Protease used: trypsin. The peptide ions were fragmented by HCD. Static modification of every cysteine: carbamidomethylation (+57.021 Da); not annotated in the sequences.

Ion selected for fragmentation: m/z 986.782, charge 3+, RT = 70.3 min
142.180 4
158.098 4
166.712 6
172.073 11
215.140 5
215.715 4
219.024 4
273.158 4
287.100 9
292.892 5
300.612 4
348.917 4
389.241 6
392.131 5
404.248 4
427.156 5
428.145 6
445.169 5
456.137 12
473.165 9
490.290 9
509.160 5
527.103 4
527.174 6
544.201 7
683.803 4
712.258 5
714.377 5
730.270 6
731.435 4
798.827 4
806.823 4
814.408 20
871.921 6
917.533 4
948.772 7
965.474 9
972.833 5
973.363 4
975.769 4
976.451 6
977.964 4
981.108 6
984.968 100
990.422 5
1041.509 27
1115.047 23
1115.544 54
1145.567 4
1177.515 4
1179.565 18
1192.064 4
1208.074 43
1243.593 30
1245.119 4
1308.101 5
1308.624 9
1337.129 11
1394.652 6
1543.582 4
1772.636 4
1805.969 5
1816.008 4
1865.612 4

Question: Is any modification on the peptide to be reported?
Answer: Yes, this peptide has deamidation on N3.

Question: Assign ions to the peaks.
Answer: 389.24 -> y3 | 490.29 -> y4 | 731.44 -> y7 | 814.41 -> y14^2 | 871.92 -> y15^2 | 984.97 -> y17^2 | 1041.51 -> y18^2 | 1115.05 -> y19^2 | 1179.57 -> y20^2 | 1208.07 -> y21^2 | 1243.59 -> y22^2 | 948.77 -> y26^3 | 172.07 -> b2 | 287.10 -> b3 | 473.17 -> b5 | 544.20 -> b6 | 730.27 -> b8 | 990.42 -> b10 | 976.45 -> y17-NH3^2 | 456.14 -> b5-NH3 | 527.17 -> b6-NH3 | 712.26 -> b8-H2O | 445.17 -> a5 | 981.11 -> precursor-NH3^3 | 215.14 -> TL internal | 1115.54 -> y19^2 isotope

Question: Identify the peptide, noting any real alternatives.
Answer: NGN(+0.98)GEAGEFLPEDFRDGEYEAAVTLEK - 90%; N(+0.98)GNGEAGEFLPEDFRDGEYEAAVTLEK - 10%